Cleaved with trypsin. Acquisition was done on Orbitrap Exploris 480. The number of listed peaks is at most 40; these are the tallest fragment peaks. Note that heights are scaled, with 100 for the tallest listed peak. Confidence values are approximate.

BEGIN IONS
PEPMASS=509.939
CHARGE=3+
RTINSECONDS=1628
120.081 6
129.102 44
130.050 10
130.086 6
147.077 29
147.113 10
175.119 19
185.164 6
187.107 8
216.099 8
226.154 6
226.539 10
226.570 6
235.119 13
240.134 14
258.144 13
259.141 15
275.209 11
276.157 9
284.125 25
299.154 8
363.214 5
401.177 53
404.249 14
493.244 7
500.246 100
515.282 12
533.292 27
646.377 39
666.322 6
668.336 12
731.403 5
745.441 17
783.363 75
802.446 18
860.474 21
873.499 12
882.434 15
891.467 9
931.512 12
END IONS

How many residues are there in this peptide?
13 residues.

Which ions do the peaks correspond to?
ion	m/z
y1-H2O+	129.102
y1-NH3+	130.086
y1+	147.113
y2-H2O+	258.144
y2+	276.157
internal PAD	284.125
b5++	299.154
b3+	401.177
y3+	404.249
b4+	500.246
y4-H2O+	515.282
y4+	533.292
y5+	646.377
b6+	668.336
y6+	745.441
b7+	783.363
y7+	860.474
b8+	882.434
y8+	931.512

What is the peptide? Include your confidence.
REDVPADVIEKEK (near certain)

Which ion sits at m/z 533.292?
It is y4+ at m/z 533.292: the last 4 residues (EKEK), charge 1+.